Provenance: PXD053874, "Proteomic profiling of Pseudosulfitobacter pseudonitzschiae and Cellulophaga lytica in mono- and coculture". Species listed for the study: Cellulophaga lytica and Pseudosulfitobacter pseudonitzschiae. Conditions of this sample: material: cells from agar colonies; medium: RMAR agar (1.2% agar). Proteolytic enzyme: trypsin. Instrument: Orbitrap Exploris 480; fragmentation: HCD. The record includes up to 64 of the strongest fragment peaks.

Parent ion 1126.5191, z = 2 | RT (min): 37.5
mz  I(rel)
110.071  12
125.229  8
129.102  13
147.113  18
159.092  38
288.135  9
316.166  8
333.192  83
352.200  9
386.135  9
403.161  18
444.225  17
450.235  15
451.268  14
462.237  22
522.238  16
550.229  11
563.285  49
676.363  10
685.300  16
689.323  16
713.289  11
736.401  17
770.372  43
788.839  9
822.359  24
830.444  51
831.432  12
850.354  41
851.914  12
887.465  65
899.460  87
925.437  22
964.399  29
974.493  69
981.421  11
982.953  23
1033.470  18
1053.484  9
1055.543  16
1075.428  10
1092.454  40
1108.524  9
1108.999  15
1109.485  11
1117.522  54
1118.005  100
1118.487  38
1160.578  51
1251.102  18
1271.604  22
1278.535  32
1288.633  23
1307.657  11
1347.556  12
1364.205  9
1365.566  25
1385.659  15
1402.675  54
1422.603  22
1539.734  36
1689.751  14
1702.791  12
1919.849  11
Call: WTDFYHNQWSGPGLTEWK
Match probability: 0.99
Alternatives: none
Elemental formula: C107H138N26O29
Share of listed intensity explained: 79%
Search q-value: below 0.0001
Protein match: Beta-agarase (Celly_0445, F0R9F8)
Protein positions: 92-109
Organism: Cellulophaga lytica
Neutral mass: 2251.024 Da
Interpreted peaks: 110.071 -> immonium H, 129.102 -> y1-H2O, 147.113 -> y1, 159.092 -> immonium W, 288.135 -> b2, 316.166 -> y2-NH3, 333.192 -> y2, 403.161 -> b3, 444.225 -> y3-H2O, 462.237 -> y3, 522.238 -> a4, 550.229 -> b4, 563.285 -> y4, 676.363 -> y5, 685.300 -> a5, 713.289 -> b5, 770.372 -> y13(2+), 788.839 -> b13(2+), 822.359 -> a6, 830.444 -> y7, 850.354 -> b6, 851.914 -> y14(2+), 887.465 -> y8, 925.437 -> y15(2+), 964.399 -> b7, 974.493 -> y9, 982.953 -> y16(2+), 1033.470 -> y17(2+), 1075.428 -> b8-NH3, 1092.454 -> b8, 1117.522 -> precursor-H2O(2+), 1118.005 -> precursor-NH3(2+), 1160.578 -> y10, 1271.604 -> y11-NH3, 1278.535 -> b9, 1288.633 -> y11, 1347.556 -> b10-H2O, 1365.566 -> b10, 1385.659 -> y12-NH3, 1402.675 -> y12, 1422.603 -> b11, 1539.734 -> y13, 1689.751 -> b14, 1702.791 -> y14, 1919.849 -> b16